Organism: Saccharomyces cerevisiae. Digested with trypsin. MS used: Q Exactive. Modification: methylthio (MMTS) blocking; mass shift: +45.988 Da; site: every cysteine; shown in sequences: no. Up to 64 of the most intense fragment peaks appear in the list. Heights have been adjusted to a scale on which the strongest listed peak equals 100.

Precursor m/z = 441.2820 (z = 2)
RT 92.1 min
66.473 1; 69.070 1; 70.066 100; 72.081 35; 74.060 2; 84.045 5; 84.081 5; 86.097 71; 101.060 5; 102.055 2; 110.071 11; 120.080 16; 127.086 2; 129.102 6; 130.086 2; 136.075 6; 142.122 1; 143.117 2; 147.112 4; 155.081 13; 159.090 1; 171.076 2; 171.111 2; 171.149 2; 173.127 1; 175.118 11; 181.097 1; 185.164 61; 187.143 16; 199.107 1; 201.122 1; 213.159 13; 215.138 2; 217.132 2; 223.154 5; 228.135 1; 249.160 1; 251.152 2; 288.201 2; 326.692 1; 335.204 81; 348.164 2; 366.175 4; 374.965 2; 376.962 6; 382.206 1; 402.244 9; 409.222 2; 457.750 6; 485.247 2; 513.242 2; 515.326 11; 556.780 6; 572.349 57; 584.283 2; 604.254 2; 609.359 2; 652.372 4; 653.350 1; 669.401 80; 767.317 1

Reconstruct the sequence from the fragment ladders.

Neutral mass 880.549 Da (precursor m/z 441.2820, 2+).

Start at 19.018 (water plus a proton) and follow the y series from the C-terminus:
y1 175.118: +156.100 = R
y2 288.201: +113.083 = L/I
y3 402.244: +114.043 = N
y4 515.326: +113.082 = L/I
y5 572.349: +57.023 = G
y6 669.401: +97.052 = P
What is left from the last y ion to MH+: 212.16 = a mass that would fit L/I + V

Reading, N- to C-terminus: <gap 212.16>PGLNLR (unresolved stretches are given as masses). L = Leu or Ile.

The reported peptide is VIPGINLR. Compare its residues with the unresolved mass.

212.16 = VI (calculated 212.152)
Whole peptide: calculated 880.549 Da, measured 880.549.

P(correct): 99%
Explained peaks: imm. P 70.066 | imm. V 72.081 | imm. L/I 86.097 | internal-PG-28 127.086 | internal-GI-28 143.117 | internal-PG 155.081 | internal-GI 171.111 | y1 175.118 | a2 185.164 | b2 213.159 | internal-IN 228.135 | y2 288.201 | y6-17^2 326.692 | y6^2 335.204 | internal-PGIN 382.206 | y3 402.244 | y4 515.326 | y5 572.349 | y6-17 652.372 | y6 669.401